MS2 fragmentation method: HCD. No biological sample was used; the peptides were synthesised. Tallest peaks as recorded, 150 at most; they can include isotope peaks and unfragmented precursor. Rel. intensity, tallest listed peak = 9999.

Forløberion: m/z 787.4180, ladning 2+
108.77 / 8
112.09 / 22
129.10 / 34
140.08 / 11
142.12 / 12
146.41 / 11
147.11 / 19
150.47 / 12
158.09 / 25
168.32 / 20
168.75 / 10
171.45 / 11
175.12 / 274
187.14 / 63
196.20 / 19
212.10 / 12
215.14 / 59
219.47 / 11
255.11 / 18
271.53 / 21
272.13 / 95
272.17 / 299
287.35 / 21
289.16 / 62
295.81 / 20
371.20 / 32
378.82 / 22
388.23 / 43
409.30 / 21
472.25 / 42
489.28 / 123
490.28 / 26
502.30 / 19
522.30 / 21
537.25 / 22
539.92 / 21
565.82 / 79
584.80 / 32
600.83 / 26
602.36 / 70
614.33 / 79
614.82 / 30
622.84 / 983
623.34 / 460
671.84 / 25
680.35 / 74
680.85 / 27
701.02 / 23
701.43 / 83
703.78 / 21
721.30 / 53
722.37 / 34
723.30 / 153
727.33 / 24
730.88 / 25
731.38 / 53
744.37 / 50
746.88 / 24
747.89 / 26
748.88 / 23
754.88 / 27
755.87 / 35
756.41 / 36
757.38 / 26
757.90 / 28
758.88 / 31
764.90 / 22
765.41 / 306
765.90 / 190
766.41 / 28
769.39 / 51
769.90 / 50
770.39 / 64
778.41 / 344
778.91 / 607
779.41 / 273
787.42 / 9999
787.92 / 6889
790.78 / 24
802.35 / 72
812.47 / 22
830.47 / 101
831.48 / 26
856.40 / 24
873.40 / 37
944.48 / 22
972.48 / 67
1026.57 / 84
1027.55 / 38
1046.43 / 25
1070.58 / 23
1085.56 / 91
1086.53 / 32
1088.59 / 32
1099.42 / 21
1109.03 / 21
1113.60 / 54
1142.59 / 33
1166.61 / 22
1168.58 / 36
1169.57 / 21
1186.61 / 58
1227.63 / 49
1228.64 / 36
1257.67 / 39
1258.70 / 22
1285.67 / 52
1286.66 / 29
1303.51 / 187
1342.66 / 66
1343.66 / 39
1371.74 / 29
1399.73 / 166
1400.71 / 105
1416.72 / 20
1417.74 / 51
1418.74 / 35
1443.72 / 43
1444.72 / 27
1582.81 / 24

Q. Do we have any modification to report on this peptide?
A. No modifications to list.

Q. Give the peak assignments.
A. 175.12 -> y1 +R; 289.16 -> y2 +N; 388.23 -> y3 +V; 489.28 -> y4 +T; 602.36 -> y5 +I; 701.43 -> y6 +V; 830.47 -> y7 +E; 522.30 -> y9²⁺ +GR; 565.82 -> y10²⁺ +S; 622.84 -> y11²⁺ +N; 680.35 -> y12²⁺ +D; 730.88 -> y13²⁺ +T; 215.14 -> b2 +IT; 744.37 -> b7; 873.40 -> b8 +E; 972.48 -> b9 +V; 1085.56 -> b10 +I; 1186.61 -> b11 +T; 1285.67 -> b12 +V; 1399.73 -> b13 +N; 158.09 -> y1-NH3; 272.13 -> y2-NH3; 371.20 -> y3-NH3; 472.25 -> y4-NH3; 812.47 -> y7-H2O; 1026.57 -> y9-NH3; 1113.60 -> y10-NH3; 1227.63 -> y11-NH3; 614.33 -> y11-NH3²⁺; 1342.66 -> y12-NH3; 671.84 -> y12-NH3²⁺; 1443.72 -> y13-NH3; 722.37 -> y13-NH3²⁺; 727.33 -> b7-NH3; 1168.58 -> b11-H2O; 1169.57 -> b11-NH3; 584.80 -> b11-H2O²⁺; 187.14 -> a2; 944.48 -> a9; 778.41 -> prec-H2O²⁺; 778.91 -> prec-NH3²⁺; 787.42 -> prec²⁺; 112.09 -> Imm-R-NH3; 490.28 -> y4 isotope; 623.34 -> y11²⁺ isotope; 680.85 -> y12²⁺ isotope; 779.41 -> prec-NH3²⁺ isotope; 787.92 -> prec²⁺ isotope; 831.48 -> y7 isotope; 1228.64 -> y11-NH3 isotope; 1343.66 -> y12-NH3 isotope; 1444.72 -> y13-NH3 isotope

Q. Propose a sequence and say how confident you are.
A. ITDNSGREVITVNR
Certainty: almost certain, 99%

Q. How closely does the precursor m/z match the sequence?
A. We calculate m/z 787.4183, so the error is -0.3 ppm.

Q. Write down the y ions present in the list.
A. y1, y2, y3, y4, y5, y6, y7, y9, y10, y11, y12 and y13.

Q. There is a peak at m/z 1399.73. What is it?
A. The ion at m/z 1399.73 is b13, corresponding to the first 13 residues (ITDNSGREVITVN), charge 1+.